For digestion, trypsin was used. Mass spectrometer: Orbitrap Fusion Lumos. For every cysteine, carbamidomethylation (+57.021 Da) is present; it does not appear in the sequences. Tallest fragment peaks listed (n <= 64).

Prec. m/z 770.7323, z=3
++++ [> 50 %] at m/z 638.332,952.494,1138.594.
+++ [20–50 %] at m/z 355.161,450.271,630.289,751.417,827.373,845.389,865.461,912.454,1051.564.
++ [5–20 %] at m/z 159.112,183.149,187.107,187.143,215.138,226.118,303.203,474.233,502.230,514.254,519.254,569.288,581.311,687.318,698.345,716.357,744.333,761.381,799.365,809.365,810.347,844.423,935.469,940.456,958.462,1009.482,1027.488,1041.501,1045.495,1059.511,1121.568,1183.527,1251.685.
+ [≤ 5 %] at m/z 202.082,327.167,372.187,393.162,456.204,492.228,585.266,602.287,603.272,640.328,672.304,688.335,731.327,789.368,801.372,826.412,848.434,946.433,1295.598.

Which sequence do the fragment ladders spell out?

The 3+ precursor ion, m/z 770.7323, has neutral mass 2309.175 Da.

y series, C-terminal end first, starting from the mass of water plus a proton (19.018):
y? 303.203: +284.185 = a gap, perhaps K + R
y? 450.271: +147.068 = F
y? 581.311: +131.040 = M
y? 638.332: +57.021 = G
y? 751.417: +113.085 = L/I
y? 865.461: +114.044 = N
y? 952.494: +87.033 = S
y? 1051.564: +99.070 = V
y? 1138.594: +87.030 = S
y? 1251.685: +113.091 = L/I
Delta mass, final y ion to intact peptide (MH+): 1058.50 = a gap (residues unknown)

From a start of one proton (1.007), the b ions read from the N-terminal end:
b2 215.138: +214.131 = a gap, perhaps L/I + T
b? 569.288: +354.150 = a gap (residues unknown)
b? 716.357: +147.069 = F
b? 844.423: +128.066 = Q
b? 958.462: +114.039 = maybe N, or G + G
b? 1059.511: +101.049 = T

Reading, N- to C-terminus: {214.131}{354.150}FQ{114.039}TLSVSNLGMF{284.185} (unresolved stretches are given as masses). L is written for L/I.

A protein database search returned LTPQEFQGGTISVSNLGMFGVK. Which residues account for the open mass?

LT weighs 214.132, for the gap of 214.131.
PQE weighs 354.154, for the gap of 354.150.
GG weighs 114.043, for the gap of 114.039.
GVK weighs 284.185, for the gap of 284.185.
Calculated mass 2309.173 Da; observed 2309.175 Da.

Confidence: near certain, 99%
Fragment ions: internal SV-CO (159.112), internal SV (187.107), a2+ (187.143), internal SN (202.082), b2+ (215.138), internal PQ (226.118), y3+ (303.203), internal TPQ (327.167), internal PQE (355.161), internal SNLG (372.187), internal GMFG (393.162), y4+ (450.271), internal PQEF (502.230), b5+ (569.288), y5+ (581.311), internal PQEFQ (630.289), y6+ (638.332), b6-H2O+ (698.345), b6+ (716.357), y7+ (751.417), b7-H2O+ (826.412), b7+ (844.423), y8-NH3+ (848.434), y8+ (865.461), y9-NH3+ (935.469), b9-H2O+ (940.456), y9+ (952.494), b9+ (958.462), b10-H2O+ (1041.501), y10+ (1051.564), b10+ (1059.511), y11-NH3+ (1121.568), y11+ (1138.594), y12+ (1251.685)